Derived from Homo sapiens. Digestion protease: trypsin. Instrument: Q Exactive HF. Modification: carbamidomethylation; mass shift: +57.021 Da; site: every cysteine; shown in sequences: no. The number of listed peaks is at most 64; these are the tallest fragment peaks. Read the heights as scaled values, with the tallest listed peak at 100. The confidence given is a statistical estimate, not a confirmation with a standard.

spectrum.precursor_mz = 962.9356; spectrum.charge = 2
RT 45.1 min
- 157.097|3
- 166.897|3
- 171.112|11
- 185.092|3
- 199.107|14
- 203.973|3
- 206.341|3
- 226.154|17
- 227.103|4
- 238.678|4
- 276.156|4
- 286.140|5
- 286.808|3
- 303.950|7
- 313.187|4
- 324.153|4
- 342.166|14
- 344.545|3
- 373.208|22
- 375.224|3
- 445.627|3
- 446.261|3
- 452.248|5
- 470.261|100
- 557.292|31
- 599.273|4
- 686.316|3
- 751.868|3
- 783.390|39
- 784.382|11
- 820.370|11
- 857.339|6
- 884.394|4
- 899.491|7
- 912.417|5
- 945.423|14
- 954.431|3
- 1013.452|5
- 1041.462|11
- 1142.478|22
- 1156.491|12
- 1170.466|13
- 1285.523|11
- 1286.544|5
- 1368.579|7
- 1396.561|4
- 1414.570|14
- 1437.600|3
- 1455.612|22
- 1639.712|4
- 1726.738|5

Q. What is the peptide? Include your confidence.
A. TPSPKEEDEEPESPPEK (0.99)

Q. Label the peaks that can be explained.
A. {"int PS-CO": 157.10, "a2": 171.11, "int PS": 185.09, "b2": 199.11, "int PK": 226.15, "int EP": 227.10, "y2": 276.16, "b3": 286.14, "int SPK": 313.19, "int PPE": 324.15, "y3": 373.21, "y4-H2O": 452.25, "y4": 470.26, "y5": 557.29, "y7": 783.39, "y14++": 820.37, "b8": 884.39, "y8": 912.42, "prec-NH3++": 954.43, "b9": 1013.45, "y9": 1041.46, "b10": 1142.48, "y10": 1156.49, "y11": 1285.52, "b12": 1368.58, "y12-H2O": 1396.56, "y12": 1414.57, "b13-H2O": 1437.60, "b13": 1455.61, "y14": 1639.71, "y15": 1726.74}

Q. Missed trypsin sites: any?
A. The number of missed sites is 1: after K5.

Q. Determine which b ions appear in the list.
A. b2, b3, b8, b9, b10, b12 and b13.

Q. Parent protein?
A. Nuclear ubiquitous casein and cyclin-dependent kinase substrate 1 (NUCKS1, Q9H1E3), residues 202 to 218.